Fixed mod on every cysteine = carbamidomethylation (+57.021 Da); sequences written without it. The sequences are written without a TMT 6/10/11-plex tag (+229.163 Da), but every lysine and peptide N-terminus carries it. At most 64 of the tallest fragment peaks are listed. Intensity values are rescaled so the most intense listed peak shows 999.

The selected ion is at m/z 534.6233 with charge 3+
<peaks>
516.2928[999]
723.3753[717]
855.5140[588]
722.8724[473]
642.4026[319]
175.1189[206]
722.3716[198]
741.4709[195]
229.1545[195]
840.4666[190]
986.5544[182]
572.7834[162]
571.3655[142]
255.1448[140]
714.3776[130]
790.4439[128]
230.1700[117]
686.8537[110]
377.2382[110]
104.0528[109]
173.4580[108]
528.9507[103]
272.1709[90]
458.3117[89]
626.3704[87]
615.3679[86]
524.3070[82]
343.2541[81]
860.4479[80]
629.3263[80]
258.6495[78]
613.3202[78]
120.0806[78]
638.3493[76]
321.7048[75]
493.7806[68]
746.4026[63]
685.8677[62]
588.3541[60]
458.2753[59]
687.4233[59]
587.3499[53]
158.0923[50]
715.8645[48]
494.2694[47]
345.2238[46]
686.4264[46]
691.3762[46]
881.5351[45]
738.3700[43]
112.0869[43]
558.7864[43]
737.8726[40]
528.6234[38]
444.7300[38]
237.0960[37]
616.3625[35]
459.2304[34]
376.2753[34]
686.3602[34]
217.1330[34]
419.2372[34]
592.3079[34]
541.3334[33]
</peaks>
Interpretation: no reliable match

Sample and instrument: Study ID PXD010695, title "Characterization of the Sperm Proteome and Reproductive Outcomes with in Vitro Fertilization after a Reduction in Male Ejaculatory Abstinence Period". The origin of the sample is Homo sapiens. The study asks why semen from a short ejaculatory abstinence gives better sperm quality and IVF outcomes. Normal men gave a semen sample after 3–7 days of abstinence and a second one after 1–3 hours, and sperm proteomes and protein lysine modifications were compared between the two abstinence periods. Sample details: material: sperm from semen; clinical group: normal. Proteins were cut into peptides with trypsin. These are HCD spectra acquired on Orbitrap Fusion.